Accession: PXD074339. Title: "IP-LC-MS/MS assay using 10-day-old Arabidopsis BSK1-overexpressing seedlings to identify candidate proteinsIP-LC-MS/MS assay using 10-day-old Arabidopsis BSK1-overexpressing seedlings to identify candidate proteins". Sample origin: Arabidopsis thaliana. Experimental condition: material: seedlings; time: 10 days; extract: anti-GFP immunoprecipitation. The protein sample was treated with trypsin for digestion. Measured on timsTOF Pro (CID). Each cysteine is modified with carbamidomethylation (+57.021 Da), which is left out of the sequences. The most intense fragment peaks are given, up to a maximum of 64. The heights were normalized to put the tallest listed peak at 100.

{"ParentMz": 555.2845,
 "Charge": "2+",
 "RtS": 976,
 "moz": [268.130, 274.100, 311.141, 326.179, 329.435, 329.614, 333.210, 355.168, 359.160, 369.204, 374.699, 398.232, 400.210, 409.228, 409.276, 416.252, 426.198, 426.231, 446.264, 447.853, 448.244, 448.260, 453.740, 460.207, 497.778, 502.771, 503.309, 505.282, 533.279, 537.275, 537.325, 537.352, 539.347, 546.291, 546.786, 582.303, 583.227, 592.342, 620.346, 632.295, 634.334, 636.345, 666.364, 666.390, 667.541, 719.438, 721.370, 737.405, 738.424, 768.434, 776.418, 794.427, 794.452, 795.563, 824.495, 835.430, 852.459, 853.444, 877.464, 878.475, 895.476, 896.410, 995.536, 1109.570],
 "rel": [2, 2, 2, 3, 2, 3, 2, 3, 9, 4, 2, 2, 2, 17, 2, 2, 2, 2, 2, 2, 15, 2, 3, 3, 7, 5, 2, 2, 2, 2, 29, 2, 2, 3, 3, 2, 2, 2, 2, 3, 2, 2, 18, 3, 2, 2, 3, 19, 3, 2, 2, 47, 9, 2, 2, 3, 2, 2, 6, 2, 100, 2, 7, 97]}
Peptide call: DVTGAEKFSR (99%)
Molecular formula: C47H76N14O17
Theoretical neutral mass: 1108.5513 Da
Explained intensity: 76%
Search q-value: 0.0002
Measured neutral mass: 1108.554 Da
Order taken from the database: F8-R10
Peak labels: b4-H2O at 355.168 | internal TGAE at 359.160 | y6²⁺ at 369.204 | y3 at 409.228 | y8²⁺ at 448.244 | y9²⁺ at 497.778 | y4 at 537.325 | p-H2O²⁺ at 546.291 | y5 at 666.364 | y6 at 737.405 | y7-H2O at 776.418 | y7 at 794.427 | y8-H2O at 877.464 | y8-H2O+i at 878.475 | y8 at 895.476 | p at 1109.570